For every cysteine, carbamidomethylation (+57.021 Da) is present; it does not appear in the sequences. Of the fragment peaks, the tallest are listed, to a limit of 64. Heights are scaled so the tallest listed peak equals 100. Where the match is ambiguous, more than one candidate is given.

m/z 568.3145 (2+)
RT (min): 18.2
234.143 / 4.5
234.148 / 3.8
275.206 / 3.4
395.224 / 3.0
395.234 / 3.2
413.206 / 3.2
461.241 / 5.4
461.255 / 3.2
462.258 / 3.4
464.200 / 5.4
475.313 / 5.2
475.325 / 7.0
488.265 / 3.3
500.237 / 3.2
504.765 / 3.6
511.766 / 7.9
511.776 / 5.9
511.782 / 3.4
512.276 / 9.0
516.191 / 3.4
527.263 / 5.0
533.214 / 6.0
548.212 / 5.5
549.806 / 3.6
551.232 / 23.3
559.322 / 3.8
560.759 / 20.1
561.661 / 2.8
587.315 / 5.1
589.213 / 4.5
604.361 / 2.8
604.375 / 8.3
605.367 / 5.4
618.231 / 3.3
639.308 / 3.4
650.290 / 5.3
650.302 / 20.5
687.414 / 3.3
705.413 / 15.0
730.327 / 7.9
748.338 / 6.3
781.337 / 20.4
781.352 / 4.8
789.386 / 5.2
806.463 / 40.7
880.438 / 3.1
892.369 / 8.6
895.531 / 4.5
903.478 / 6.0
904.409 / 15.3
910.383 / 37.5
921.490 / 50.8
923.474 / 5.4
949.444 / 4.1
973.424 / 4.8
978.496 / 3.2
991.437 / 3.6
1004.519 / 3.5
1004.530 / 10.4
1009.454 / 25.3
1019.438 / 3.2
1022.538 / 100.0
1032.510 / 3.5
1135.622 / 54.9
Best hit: ITDTTESIKK (prob. 99%)
PTMs: none; Formula: C48H86N12O19; Calculated mass: 1134.6132 Da; Error: +1.1 ppm; Backbone bonds with an ion: 8 of 9; Organism: Chryseobacterium nematophagum; Observed mass: 1134.614 Da; Order not fixed by the main ion series: none
Peak annotations:
| m/z | ion |
|---|---|
| 1022.538 | y9 |
| 1135.622 | prec |
| 921.490 | y8 |
| 806.463 | y7 |
| 705.413 | y6 |
| 1004.530 | y9-H2O |
| 730.327 | b7-H2O |
| 475.325 | y4 |
| 748.338 | b7 |
| 903.478 | y8-H2O |
| 511.776 | y9²⁺ |
| 275.206 | y2 |
| 687.414 | y6-H2O |
| 461.255 | y8²⁺ |
| 413.206 | b4-H2O |
| 395.224 | y7-NH3²⁺ |
| 604.361 | y5 |

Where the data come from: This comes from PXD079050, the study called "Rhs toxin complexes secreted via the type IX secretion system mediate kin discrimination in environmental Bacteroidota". Taxonomy: Chryseobacterium nematophagum. The peptides result from digestion with trypsin. Data were collected on timsTOF HT.